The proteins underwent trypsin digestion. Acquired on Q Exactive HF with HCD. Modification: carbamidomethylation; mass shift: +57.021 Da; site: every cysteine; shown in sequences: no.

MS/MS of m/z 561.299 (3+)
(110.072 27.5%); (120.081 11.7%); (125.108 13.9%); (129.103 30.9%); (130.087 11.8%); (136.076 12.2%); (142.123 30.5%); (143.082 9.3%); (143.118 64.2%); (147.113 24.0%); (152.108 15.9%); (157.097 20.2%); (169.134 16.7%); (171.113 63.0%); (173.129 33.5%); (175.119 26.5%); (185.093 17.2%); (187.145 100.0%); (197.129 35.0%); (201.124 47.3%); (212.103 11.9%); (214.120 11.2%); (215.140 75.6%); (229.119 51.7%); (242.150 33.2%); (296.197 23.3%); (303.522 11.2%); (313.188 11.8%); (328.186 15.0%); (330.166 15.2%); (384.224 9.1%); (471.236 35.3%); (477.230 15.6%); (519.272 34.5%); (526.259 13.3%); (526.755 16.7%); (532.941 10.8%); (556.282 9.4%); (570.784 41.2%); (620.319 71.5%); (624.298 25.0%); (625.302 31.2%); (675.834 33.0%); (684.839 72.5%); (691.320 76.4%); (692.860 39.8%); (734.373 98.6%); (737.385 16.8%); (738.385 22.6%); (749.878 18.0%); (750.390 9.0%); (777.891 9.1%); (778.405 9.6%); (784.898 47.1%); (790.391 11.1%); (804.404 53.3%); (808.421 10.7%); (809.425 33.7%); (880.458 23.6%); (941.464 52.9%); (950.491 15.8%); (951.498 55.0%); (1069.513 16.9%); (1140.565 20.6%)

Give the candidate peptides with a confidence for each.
{"LTVEVAQHLGDNMVR": "99%"}

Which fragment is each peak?
175.119,y1 +R
519.272,y4 +NMV
691.320,y6 +GD
804.404,y7 +L
941.464,y8 +H
471.236,y8++
1140.565,y10 +AQ
570.784,y10++
620.319,y11++ +V
684.839,y12++ +E
734.373,y13++ +V
784.898,y14++ +T
215.140,b2 +LT
526.259,y9-H2O++
526.755,y9-NH3++
675.834,y12-H2O++
197.129,b2-H2O
296.197,b3-H2O
187.145,a2
143.118,int(VA-CO)
171.113,int(VA)
173.129,int(TV-CO)
201.124,int(TV)
229.119,int(VE)
328.186,int(VEV)
330.166,int(TVE)
110.072,immonium H

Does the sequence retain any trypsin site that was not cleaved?
No, none.

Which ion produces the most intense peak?
m/z 187.145 represents a2, namely the first 2 residues (LT), charge 1+, minus CO.

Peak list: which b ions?
b2.

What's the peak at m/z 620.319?
What appears at m/z 620.319 is y11++, namely the last 11 residues (VAQHLGDNMVR), charge 2+.